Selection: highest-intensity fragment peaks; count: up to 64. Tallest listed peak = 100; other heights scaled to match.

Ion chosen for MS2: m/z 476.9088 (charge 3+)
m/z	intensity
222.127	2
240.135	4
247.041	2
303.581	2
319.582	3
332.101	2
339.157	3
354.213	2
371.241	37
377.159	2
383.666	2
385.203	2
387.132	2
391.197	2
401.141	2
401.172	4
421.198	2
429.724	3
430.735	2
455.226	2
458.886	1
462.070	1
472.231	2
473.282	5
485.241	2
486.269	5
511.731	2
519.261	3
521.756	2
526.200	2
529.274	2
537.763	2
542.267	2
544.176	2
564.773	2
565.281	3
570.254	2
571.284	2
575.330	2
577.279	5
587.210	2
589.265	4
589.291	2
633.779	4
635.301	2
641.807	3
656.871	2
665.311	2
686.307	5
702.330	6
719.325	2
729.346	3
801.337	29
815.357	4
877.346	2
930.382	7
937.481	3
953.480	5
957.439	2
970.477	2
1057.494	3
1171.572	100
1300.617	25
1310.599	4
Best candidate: KEPTDRTDDPVR - firm
PTMs: none
Chemical formula: C58H97N19O23
Precursor error: +2.9 ppm
Explained intensity: 57%
Source protein: RNA polymerase sigma factor RpoD (rpoD, Q57C32)
Position in protein: 116-127
Species: Brucella abortus
Precursor neutral mass: 1427.705 Da
Order not shown by the fragments: T4-D5, R6-D8, P10-R12
Matched peaks: 371.24: y3 +PVR; 486.27: y4 +D; 429.72: y7++ +RTD; 537.76: y9++ +TD; 1171.57: y10 +P; 391.20: y10+++; 1300.62: y11 +E; 472.23: b8++; 354.21: y3-NH3; 1057.49: y9-NH3; 577.28: y10-H2O++; 641.81: y11-H2O++; 240.14: b2-H2O; 571.28: PTDRT internal; 686.31: PTDRTD internal

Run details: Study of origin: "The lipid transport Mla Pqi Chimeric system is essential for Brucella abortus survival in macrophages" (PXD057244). The sample derives from Brucella abortus. Sample conditions: material: cell lysate; extract: Strep-tag affinity pull-down of MpcA (MagStrep XT beads). Proteolysis was carried out with trypsin. Tandem mass spectra were obtained on timsTOF Pro.